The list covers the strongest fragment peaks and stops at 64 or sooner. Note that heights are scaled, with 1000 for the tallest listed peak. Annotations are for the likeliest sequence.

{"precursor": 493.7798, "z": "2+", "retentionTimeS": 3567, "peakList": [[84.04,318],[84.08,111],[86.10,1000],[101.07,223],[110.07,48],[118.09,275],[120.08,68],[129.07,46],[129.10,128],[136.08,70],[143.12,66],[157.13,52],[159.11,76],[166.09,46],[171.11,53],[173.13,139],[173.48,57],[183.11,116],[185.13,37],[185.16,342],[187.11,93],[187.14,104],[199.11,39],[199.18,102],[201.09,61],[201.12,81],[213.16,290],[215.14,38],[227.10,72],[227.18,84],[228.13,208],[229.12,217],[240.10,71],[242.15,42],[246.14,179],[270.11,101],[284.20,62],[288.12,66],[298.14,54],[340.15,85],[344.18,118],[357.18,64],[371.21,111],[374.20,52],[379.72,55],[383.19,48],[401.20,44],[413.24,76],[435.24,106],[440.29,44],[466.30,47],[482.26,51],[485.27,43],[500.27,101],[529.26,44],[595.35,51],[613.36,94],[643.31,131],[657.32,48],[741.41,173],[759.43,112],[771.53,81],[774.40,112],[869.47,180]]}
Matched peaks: {"y1": 118.09, "y2": 246.14, "y3": 374.20, "y7": 774.40, "b2": 213.16, "b3": 284.20, "b4": 413.24, "b5": 500.27, "b6": 613.36, "b7": 741.41, "b8": 869.47, "y2-H2O": 228.13, "y2-NH3": 229.12, "y3-NH3": 357.18, "b5-H2O": 482.26, "b6-H2O": 595.35, "a2": 185.16, "precursor-NH3^2": 485.27, "int(VA-CO)": 143.12, "int(VA)": 171.11, "int(SL-CO)": 173.13, "int(SL-H2O)": 183.11, "int(AE)": 201.09, "int(SL)": 201.12, "int(LQ)": 242.15, "int(AES-H2O)": 270.11, "int(AES)": 288.12, "int(AESL)": 401.20, "immonium E-H2O": 84.04, "immonium L/I": 86.10, "immonium Q": 101.07}
Potential peptides:
1. IVAESLQQV - near certain, 99%
Mods: none
Formula: C43H75N11O15
Calculated monoisotopic mass: 985.5444 Da
Error: +0.6 ppm
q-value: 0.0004
Observed mass: 985.545 Da
Order taken from the database: I1-V2

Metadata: The specimen is from Homo sapiens. Sample details: run type: fraction series; strain: SK-N-MC expressing HLA-A*02:01; material: cells; health: Ewing sarcoma; treatment: interferon gamma; dose: 100 IU/mL; time: 24 h; extract: HLA class I peptides (bb7.2 immunoprecipitation); fraction: 7. Digestion: none; peptides measured without protease treatment. Recorded with HCD fragmentation (instrument: Orbitrap Fusion).